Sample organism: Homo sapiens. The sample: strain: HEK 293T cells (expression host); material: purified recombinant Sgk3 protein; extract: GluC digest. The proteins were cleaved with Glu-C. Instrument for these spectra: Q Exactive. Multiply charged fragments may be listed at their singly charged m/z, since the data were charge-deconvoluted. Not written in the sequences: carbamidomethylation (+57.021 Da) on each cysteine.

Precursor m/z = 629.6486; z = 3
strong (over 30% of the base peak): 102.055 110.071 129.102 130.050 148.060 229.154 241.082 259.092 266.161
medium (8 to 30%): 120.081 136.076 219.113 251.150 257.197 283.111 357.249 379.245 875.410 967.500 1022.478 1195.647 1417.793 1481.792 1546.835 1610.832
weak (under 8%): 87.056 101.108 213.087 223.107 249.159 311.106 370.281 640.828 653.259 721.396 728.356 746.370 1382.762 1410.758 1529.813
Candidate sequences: {"KKLYANM[+15.9949]FERLAEEE": 0.99}
Modifications: oxidation on M7
Chemical formula: C83H131N21O27S
Mass error: -0.2 ppm
Intensity explained: 61%
Bond coverage: 9 of 14
Source protein: Peptidyl-prolyl cis-trans isomerase FKBP4 (FKBP4, Q02790)
Protein positions: 408-422
Annotated peaks:
b2²⁺ 129.102
y1 148.060
imm. E 102.055
y2-H2O 259.092
y1-H2O 130.050
imm. F 120.081
imm. Y 136.076
b13-CH4SO 1546.835
b13 1610.832
b12 1481.792
y7 875.410
b12-CH4SO 1417.793
y8 1022.478
b2 257.197
b3 370.281
a1 101.108
y6-H2O 728.356
b10-NH3²⁺ 640.828
y6 746.370
imm. N 87.056
b11 1410.758
a11 1382.762